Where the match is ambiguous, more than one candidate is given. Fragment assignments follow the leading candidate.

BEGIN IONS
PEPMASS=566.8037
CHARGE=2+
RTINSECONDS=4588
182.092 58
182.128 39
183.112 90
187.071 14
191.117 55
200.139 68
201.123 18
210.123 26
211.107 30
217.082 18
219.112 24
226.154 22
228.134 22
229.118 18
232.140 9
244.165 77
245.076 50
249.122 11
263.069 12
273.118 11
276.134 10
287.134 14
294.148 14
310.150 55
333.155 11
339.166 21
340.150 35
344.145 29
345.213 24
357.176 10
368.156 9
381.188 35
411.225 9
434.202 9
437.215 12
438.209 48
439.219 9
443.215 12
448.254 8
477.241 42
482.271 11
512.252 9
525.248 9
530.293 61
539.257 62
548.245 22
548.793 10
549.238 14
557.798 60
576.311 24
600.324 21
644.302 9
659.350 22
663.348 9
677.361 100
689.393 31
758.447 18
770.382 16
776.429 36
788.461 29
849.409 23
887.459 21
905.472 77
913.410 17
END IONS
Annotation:
m/z 244.165: y2 +PK
m/z 345.213: y3 +T
m/z 530.293: y5 +GQ
m/z 677.361: y6 +F
m/z 776.429: y7 +V
m/z 905.472: y8 +E
m/z 228.134: b2 +QV
m/z 357.176: b3 +E
m/z 226.154: y2-H2O
m/z 659.350: y6-H2O
m/z 887.459: y8-H2O
m/z 210.123: b2-H2O
m/z 211.107: b2-NH3
m/z 339.166: b3-H2O
m/z 340.150: b3-NH3
m/z 439.219: b4-NH3
m/z 770.382: b7-H2O
m/z 200.139: a2
m/z 557.798: precursor-H2O 2+
m/z 287.134: internal GQT
m/z 333.155: internal FGQ
m/z 434.202: internal FGQT
Match: QVEVFGQTPK
Confidence in the match: very strong
Mods: none | Elemental formula: C51H81N13O16 | Calculated monoisotopic mass: 1131.5924 Da | Error: +0.4 ppm | Bond coverage: 6 of 9 | Protein: Carotenoid phi-ring synthase (crtU, Q8KFK3) | Order not fixed by the main ion series: Q1-V2, G6-Q7, P9-K10

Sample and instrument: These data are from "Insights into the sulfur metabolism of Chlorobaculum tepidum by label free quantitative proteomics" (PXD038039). Derived from Chlorobaculum tepidum TLS. The sample: material: whole cell lysate; time: 40 hours post incubation. Protease used: trypsin. Fragmentation mode: HCD.